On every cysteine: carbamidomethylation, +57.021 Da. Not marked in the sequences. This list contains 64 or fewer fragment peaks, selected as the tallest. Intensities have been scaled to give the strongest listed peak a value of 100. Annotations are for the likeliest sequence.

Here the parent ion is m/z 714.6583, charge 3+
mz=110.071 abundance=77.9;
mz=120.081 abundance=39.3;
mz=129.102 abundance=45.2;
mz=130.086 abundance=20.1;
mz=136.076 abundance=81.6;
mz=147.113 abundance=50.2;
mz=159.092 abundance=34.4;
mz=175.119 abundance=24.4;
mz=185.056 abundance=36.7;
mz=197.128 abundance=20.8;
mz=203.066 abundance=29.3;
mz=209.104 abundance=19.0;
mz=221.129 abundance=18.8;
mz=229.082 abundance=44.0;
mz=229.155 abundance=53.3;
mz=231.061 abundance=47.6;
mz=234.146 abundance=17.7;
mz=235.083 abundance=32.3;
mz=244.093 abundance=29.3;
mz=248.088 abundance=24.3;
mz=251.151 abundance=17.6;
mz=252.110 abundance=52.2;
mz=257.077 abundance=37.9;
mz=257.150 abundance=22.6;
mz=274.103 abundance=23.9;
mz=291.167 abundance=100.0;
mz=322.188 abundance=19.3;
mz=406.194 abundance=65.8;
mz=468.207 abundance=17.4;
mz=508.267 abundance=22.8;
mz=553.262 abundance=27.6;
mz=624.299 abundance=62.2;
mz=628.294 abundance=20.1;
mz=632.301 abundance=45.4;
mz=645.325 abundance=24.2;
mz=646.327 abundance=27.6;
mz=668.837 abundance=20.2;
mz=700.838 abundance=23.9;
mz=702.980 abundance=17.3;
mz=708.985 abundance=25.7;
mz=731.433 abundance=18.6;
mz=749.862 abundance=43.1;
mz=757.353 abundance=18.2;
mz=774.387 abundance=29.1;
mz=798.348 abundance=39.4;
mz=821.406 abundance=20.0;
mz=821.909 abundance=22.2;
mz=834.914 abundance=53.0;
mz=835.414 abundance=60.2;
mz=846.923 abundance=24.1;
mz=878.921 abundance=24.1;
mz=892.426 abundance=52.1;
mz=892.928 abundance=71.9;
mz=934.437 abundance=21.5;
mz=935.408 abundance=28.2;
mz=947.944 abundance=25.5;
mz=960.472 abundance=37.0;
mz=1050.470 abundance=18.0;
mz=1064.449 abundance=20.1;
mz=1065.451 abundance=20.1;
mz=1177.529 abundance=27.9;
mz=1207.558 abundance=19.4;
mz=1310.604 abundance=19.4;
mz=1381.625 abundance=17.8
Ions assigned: none made
Peptide call: none found
Observed mass: 2140.953 Da

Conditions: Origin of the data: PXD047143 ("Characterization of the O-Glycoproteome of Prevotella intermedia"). The analysed material came from Prevotella intermedia ATCC 25611 = DSM 20706. The sample: strain: ATCC 25611. The proteins had been digested by trypsin. The experiment used Orbitrap Fusion Lumos as its mass spectrometer.